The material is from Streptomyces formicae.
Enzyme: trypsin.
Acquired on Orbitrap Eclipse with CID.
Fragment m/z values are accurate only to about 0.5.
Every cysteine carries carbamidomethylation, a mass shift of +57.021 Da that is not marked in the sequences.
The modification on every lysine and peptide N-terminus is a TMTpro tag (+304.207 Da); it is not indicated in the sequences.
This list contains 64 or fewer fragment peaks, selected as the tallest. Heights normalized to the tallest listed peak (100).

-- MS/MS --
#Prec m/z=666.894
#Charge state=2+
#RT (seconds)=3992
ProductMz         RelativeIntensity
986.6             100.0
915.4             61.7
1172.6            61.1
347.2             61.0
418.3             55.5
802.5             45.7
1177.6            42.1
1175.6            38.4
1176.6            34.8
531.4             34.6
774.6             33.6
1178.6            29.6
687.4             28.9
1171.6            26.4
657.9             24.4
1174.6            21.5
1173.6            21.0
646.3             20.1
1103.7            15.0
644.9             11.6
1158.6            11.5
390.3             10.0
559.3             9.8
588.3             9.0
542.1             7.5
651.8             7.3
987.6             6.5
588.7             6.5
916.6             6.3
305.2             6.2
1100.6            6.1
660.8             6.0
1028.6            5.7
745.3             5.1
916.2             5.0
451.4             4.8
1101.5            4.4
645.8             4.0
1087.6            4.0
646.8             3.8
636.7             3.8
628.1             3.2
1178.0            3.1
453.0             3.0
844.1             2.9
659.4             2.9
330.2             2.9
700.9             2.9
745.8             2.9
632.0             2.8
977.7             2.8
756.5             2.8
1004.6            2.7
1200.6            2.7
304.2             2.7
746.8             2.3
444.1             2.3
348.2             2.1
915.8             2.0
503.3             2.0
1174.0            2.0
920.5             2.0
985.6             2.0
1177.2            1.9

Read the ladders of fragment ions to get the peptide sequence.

Precursor record: m/z 666.894 | charge 2+ | neutral mass 1331.773 Da.

Beginning at water plus a proton (19.018), read the y ions from the C-terminus:
y ion 347.2: +328.2 = an unassigned stretch
y ion 559.3: +212.1 = a mass that would fit D + P, or L/I + V
y ion 646.3: +87.0 = S
y ion 745.3: +99.0 = V
y ion 802.5: +57.2 = G
y ion 915.4: +112.9 = L/I
From the final y ion to the whole peptide (MH+): 417.4 = L/I with the terminal +304.21

b series | from N-terminus | start H+ (1.007):
b1 418.3: +417.3 = L/I with the terminal +304.21
b2 531.4: +113.1 = L/I
b3 588.3: +56.9 = G
b4 687.4: +99.1 = V
b5 774.6: +87.2 = S
b7 986.6: +212.0 = a mass that would fit D + P, or L/I + V
b8 1087.6: +101.0 = T
b9 1158.6: +71.0 = A
Taking water and the last b ion from MH+ leaves 156.2 = R

Putting the steps together: LLGVS(212.0 Da)TAR. This is not a full sequence. Any L could be I.

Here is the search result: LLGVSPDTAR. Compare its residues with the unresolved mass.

212.0: PD, 212.080 by calculation
Peptide mass: 1331.773 Da (calculated).

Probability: 99%
Assigned peaks: y3-NH3 = 330.2; y3 = 347.2; a1 = 390.3; b1 = 418.3; a2 = 503.3; b2 = 531.4; y5 = 559.3; b3 = 588.3; y6 = 646.3; parent-H2O²⁺ = 657.9; a4 = 659.4; b4 = 687.4; y7 = 745.3; b5-H2O = 756.5; b5 = 774.6; y8 = 802.5; y9 = 915.4; b7 = 986.6; b7+i = 987.6; b8 = 1087.6; b9 = 1158.6